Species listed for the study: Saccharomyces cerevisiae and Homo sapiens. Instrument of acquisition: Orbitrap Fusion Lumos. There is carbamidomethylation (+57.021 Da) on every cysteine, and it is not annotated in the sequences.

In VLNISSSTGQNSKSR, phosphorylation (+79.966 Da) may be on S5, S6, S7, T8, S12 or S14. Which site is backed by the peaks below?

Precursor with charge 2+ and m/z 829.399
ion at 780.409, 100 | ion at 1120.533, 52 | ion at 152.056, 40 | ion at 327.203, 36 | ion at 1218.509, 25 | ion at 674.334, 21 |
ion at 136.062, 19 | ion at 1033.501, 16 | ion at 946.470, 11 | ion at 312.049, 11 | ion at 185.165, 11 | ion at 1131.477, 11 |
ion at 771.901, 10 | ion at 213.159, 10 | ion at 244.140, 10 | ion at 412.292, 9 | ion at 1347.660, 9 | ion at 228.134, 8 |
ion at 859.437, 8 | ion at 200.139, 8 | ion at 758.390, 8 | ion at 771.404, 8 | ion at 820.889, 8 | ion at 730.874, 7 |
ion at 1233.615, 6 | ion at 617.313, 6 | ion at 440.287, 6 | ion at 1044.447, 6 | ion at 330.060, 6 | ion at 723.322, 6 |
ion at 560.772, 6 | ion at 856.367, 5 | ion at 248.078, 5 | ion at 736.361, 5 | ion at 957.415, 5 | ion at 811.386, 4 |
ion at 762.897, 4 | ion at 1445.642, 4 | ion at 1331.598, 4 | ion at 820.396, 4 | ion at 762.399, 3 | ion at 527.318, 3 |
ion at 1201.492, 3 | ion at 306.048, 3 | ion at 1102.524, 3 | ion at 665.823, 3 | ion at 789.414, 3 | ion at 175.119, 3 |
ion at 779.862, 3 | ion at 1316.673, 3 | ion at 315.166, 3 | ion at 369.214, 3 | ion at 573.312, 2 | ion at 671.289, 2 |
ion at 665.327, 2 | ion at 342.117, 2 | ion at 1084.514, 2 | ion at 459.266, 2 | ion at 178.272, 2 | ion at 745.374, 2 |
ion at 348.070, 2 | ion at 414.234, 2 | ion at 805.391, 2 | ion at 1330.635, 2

y2 at 342.117 and b13 at 1316.673: consistent with S14, not with S12. The assignment to S14 agrees with y5 at 671.289, y7 at 856.367 and b13 at 1316.673, while the assignment to T8 does not. A fit to y7 at 856.367, y8 at 957.415 and b13 at 1316.673 is obtained with S14 and not with S7. S14 carries the modification: VLNISSSTGQNSKS[Phospho]R.

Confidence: 0.98
Ions assigned: 175.119 [y1], 185.165 [a2], 200.139 [int LN-CO], 213.159 [b2], 228.134 [int LN], 244.140 [y2-H3PO4], 315.166 [int NIS], 327.203 [b3], 342.117 [y2], 412.292 [a4], 440.287 [b4], 459.266 [y4-H3PO4], 527.318 [b5], 560.772 [y11-H3PO4++], 573.312 [y5-H3PO4], 617.313 [y12-H3PO4++], 671.289 [y5], 674.334 [y13-H3PO4++], 723.322 [y13++], 730.874 [y14-H3PO4++], 758.390 [y7-H3PO4], 779.862 [y14++], 780.409 [prec-H3PO4++], 820.396 [prec-H2O++], 820.889 [prec-NH3++], 856.367 [y7], 946.470 [y9-H3PO4], 957.415 [y8], 1033.501 [y10-H3PO4], 1044.447 [y9], 1120.533 [y11-H3PO4], 1131.477 [y10], 1201.492 [y11-NH3], 1218.509 [y11], 1233.615 [y12-H3PO4], 1316.673 [b13], 1331.598 [y12], 1347.660 [y13-H3PO4], 1445.642 [y13]